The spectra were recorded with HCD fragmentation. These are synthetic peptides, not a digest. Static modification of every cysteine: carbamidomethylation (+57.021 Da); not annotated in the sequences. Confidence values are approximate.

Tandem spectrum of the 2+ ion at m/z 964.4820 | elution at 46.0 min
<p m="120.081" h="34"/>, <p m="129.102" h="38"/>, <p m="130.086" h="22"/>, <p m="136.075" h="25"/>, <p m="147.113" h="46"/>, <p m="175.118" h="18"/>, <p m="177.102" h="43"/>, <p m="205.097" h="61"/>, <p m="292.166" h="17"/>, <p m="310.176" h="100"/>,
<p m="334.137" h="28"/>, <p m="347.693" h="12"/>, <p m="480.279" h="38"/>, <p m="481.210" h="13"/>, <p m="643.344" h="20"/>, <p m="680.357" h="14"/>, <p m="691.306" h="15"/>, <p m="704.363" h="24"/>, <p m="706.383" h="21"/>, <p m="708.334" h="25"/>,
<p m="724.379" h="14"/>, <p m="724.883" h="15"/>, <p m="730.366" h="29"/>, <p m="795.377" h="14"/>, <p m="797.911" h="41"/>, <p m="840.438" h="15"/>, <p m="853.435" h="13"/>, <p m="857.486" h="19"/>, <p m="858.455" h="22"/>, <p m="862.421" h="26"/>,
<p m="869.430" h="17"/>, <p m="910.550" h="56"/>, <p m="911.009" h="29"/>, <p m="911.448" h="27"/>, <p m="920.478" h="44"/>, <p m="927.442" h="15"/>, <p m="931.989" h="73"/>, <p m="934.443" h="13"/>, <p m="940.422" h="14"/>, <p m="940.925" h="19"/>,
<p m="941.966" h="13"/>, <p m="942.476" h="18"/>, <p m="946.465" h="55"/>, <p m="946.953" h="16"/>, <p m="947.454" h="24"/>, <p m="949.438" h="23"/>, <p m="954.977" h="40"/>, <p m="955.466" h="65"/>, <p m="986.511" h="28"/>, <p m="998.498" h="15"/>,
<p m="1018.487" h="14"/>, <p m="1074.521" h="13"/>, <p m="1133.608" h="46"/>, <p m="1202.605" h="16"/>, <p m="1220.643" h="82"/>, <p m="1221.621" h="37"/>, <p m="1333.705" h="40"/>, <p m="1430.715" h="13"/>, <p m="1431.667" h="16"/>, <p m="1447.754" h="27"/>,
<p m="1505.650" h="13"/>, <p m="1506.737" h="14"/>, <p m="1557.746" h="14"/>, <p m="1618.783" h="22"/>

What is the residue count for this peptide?
The peptide has 16 residues.

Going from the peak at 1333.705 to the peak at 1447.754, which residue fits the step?
The distance between the peaks is 114.049, which fits the residue mass of asparagine (N), 114.043.

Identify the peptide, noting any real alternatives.
GFEFNLSFQKSYGIYK - very high

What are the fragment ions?
147.113 y1 | 310.176 y2 | 480.279 y4 | 643.344 y5 | 730.366 y6 | 858.455 y7 | 1133.608 y9 | 1220.643 y10 | 1333.705 y11 | 1447.754 y12 | 724.379 y12^2 | 797.911 y13^2 | 862.421 y14^2 | 205.097 b2 | 334.137 b3 | 481.210 b4 | 708.334 b6 | 795.377 b7 | 1618.783 b14 | 129.102 y1-H2O | 130.086 y1-NH3 | 292.166 y2-H2O | 1202.605 y10-H2O | 1430.715 y12-NH3 | 853.435 y14-H2O^2 | 927.442 y15-NH3^2 | 691.306 b6-NH3 | 1431.667 b12-NH3 | 177.102 a2 | 955.466 prec-H2O^2 | 120.081 immonium F | 136.075 immonium Y | 724.883 y12^2 iso1

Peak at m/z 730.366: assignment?
Peak at m/z 730.366, assigned y6: the last 6 residues (SYGIYK), charge 1+.

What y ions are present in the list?
y1, y2, y4, y5, y6, y7, y9, y10, y11, y12, y13 and y14.

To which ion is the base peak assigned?
m/z 310.176 = y2; the last 2 residues (YK), charge 1+.